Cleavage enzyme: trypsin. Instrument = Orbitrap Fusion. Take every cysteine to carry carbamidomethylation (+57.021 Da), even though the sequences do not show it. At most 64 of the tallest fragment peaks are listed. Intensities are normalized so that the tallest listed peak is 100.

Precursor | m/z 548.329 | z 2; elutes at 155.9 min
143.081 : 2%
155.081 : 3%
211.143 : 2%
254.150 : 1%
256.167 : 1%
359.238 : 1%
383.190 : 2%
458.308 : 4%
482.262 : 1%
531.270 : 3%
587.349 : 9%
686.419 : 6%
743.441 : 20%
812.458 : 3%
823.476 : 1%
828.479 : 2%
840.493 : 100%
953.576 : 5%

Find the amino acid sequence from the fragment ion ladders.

The neutral mass is 1094.643 Da for the 2+ precursor at m/z 548.329.

y ladder, read from the C-terminal end, beginning with water plus a proton (19.018):
y(n) 359.238: +340.220 = an unassigned stretch
y(n) 458.308: +99.070 = V
y(n) 587.349: +129.041 = E
y(n) 686.419: +99.070 = V
y(n) 743.441: +57.022 = G
y(n) 840.493: +97.052 = P
y(n) 953.576: +113.083 = L/I
Final y -> MH+: 142.07 = perhaps A + A

The b series is read from the N-terminus and starts from a proton (1.007):
b2 143.081: +142.074 = perhaps A + A
b3 256.167: +113.086 = L/I

So far the sequence reads [gap 142.074]LPGVEV[gap 340.220], with masses in place of the unread parts. Any L could be I.

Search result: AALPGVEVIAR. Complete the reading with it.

142.074 Da is AA, whose residues add up to 142.074.
340.220 Da is IAR, whose residues add up to 340.222.
Calculated mass 1094.645 Da; observed 1094.643 Da.

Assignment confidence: 99%
Fragment ions:
b2	143.081
internal PG	155.081
internal LP	211.143
internal PGV	254.150
b3	256.167
y3	359.238
internal PGVE	383.190
y4	458.308
internal PGVEV	482.262
y5	587.349
y6	686.419
y7	743.441
y8	840.493
y9	953.576